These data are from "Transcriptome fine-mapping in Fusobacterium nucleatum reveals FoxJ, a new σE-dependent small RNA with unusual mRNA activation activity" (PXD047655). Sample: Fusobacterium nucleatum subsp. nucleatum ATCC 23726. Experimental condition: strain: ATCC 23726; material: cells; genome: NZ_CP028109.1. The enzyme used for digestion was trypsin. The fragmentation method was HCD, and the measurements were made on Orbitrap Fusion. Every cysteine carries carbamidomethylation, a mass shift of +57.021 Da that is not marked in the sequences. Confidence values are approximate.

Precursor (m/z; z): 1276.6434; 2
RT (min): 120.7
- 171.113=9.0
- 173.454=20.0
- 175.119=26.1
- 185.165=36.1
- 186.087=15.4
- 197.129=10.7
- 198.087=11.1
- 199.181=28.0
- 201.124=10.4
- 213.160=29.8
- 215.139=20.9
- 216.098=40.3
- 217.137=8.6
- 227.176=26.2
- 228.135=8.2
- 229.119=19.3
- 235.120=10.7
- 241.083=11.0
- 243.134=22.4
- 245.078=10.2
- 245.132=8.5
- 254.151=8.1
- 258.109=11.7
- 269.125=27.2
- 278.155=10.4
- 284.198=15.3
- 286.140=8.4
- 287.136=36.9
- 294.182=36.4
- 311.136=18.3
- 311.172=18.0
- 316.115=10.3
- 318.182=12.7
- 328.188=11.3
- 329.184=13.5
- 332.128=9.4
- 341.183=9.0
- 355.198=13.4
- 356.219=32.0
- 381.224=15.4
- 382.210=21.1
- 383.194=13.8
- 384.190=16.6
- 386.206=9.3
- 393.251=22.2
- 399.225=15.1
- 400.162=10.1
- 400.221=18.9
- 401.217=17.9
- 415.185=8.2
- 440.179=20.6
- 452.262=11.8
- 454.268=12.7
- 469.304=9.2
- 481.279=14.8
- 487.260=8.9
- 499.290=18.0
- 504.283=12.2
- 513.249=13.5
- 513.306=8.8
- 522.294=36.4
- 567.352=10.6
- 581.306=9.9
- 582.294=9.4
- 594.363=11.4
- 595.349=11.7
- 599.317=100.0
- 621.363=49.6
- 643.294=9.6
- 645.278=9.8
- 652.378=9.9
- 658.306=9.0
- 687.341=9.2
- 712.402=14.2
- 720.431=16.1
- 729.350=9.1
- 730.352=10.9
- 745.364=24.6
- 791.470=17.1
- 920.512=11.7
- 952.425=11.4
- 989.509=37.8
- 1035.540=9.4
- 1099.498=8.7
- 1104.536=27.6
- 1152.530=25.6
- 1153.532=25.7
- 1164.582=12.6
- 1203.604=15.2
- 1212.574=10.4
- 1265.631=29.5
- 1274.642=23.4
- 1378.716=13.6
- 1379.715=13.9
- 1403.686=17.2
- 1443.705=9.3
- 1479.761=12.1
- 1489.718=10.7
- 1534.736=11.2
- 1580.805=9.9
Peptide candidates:
- LVANTLMNDTTLTEDEAVVEVFK, confident
Molecular formula: C111H182N26O40S | Monoisotopic mass: 2551.2727 Da | Precursor mass error: -0.2 ppm | Intensity explained: 36% | Backbone bonds with an ion: 16 of 22 | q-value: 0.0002 | From protein: DNA-directed RNA polymerase subunit beta (rpoB, Q8RHI6) | Location: 302-324 | Species: Fusobacterium nucleatum | Neutral mass: 2551.272 Da | Stretches of unproven order: L1-V2, N4-T5, L6-D9, F22-K23
Assignments: a2 (185.165) | b2 (213.160) | internal ANT-H2O (269.125) | b3 (284.198) | internal ANT (287.136) | y2 (294.182) | internal NTL-H2O (311.172) | internal DEA (316.115) | internal VVE (328.188) | internal NTL (329.184) | internal VANT (386.206) | y3 (393.251) | internal EAVV (399.225) | internal ANTL (400.221) | internal DEAV (415.185) | b5-H2O (481.279) | b5 (499.290) | y4-H2O (504.283) | y4 (522.294) | b6-H2O (594.363) | b6-NH3 (595.349) | y5 (621.363) | y6 (720.431) | y7 (791.470) | y8 (920.512) | y9 (1035.540) | y10 (1164.582) | y11 (1265.631) | y12 (1378.716) | y12 13C (1379.715) | y13 (1479.761) | y14 (1580.805)